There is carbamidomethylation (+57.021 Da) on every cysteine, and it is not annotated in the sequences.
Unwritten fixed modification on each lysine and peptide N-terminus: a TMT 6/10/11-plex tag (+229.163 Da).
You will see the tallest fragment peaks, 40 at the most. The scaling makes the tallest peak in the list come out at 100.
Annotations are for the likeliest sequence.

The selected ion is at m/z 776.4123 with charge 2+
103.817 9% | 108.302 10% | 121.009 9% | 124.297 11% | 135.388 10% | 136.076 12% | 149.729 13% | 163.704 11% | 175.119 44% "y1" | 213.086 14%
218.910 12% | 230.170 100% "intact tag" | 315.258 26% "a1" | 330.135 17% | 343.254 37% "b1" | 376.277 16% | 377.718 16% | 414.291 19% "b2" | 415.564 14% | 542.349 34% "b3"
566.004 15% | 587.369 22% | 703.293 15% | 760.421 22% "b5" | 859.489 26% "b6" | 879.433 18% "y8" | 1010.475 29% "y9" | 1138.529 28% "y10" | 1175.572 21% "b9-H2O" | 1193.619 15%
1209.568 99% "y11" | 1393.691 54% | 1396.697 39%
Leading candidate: LAQMSVCSSLAR
Conf.: 99%
Calculated monoisotopic mass: 1550.8112 Da | Matched intensity: 60% | Bonds covered: 7 of 11 | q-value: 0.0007 | Taxon: Felis catus | Measured neutral mass: 1550.810 Da | Residues whose order the peaks leave open: C7-A11

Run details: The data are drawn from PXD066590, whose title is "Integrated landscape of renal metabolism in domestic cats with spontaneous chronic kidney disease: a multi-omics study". organism=Felis catus. Experimental condition: material: kidney medulla. For digestion, trypsin was used. Spectra from Orbitrap Fusion Lumos.